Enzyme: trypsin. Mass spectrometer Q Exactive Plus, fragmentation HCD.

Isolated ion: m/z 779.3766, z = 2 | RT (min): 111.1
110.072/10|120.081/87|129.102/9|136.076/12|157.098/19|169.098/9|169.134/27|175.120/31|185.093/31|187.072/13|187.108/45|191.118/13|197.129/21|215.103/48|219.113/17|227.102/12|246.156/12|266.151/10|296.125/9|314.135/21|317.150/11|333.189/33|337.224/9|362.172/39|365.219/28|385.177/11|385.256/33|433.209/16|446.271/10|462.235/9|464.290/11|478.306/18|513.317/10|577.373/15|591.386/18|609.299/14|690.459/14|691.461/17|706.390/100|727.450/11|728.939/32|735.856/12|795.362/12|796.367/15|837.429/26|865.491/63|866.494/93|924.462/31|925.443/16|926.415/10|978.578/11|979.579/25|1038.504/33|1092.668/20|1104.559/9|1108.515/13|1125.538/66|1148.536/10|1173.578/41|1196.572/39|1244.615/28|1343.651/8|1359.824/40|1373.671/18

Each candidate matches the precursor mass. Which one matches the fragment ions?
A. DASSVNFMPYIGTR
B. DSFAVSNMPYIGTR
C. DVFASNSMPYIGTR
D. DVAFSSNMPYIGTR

Option C. Matching the b and y ions to the spectrum gives 6 for A, 6 for B, 13 for C and 10 for D.

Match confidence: 99%
Peaks accounted for: 175.12 y1, 333.19 y3, 446.27 y4, 706.39 y6, 837.43 y7, 924.46 y8, 1038.50 y9, 1125.54 y10, 1196.57 y11, 1343.65 y12, 215.10 b2, 362.17 b3, 433.21 b4, 1108.52 y10-NH3, 187.11 a2, 191.12 internal FA-CO, 219.11 internal FA, 120.08 Imm-F, 136.08 Imm-Y